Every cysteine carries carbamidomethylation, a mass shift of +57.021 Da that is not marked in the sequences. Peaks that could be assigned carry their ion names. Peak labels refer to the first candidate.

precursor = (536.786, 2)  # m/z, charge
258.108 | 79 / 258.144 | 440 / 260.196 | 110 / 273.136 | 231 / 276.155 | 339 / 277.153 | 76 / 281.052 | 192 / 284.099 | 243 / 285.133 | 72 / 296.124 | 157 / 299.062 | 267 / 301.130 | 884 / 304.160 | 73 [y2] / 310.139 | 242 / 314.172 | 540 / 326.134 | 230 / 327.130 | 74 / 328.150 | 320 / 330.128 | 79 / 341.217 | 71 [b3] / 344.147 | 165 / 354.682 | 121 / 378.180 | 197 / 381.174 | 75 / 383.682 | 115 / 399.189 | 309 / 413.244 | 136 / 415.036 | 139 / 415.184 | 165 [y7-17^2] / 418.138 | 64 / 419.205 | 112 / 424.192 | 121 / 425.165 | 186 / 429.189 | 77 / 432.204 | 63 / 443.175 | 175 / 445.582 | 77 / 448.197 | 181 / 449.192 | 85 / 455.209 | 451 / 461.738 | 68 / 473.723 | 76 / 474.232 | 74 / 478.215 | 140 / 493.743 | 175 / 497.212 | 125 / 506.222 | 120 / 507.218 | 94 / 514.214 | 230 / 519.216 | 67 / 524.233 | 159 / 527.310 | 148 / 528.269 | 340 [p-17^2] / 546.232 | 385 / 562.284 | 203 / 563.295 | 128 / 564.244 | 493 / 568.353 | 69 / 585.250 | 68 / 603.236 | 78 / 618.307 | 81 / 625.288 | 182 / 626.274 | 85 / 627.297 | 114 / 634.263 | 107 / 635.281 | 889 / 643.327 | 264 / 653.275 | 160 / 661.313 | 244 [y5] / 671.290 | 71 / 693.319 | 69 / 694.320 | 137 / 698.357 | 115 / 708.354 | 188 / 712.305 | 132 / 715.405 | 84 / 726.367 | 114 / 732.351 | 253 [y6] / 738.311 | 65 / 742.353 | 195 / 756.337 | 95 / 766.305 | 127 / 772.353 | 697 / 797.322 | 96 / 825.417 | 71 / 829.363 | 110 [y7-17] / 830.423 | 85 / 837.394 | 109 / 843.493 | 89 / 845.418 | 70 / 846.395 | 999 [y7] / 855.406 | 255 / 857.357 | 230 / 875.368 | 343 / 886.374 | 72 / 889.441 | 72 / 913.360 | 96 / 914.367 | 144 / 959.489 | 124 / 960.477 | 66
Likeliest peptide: LLNADLEER
Posterior probability: 0.90
Mods: none
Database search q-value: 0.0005
Neutral mass: 1071.557 Da
Residues the ladder does not order: D5-E7, E8-R9
Likely interfering peptide: YHFFSDEK, 2+, precursor 536.74. Ions: y2 276.155, b2 301.130, b3 448.197, y4 478.215, y6 772.353, b6 797.322

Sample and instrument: Taxon: Myxococcus xanthus. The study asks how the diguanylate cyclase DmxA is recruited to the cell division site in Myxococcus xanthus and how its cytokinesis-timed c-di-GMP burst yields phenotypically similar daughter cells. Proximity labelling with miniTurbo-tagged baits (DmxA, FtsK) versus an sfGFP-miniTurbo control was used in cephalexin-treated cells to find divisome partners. The sample: material: cells; treatment: biotin 100 µM and cephalexin 35 µg/ml; time: 4 h; medium: 1% CTT liquid medium; extract: streptavidin enrichment of biotinylated proteins, on-bead tryptic digest. For digestion, trypsin was used. Tandem mass spectra were obtained on Orbitrap Exploris 480 by means of HCD fragmentation.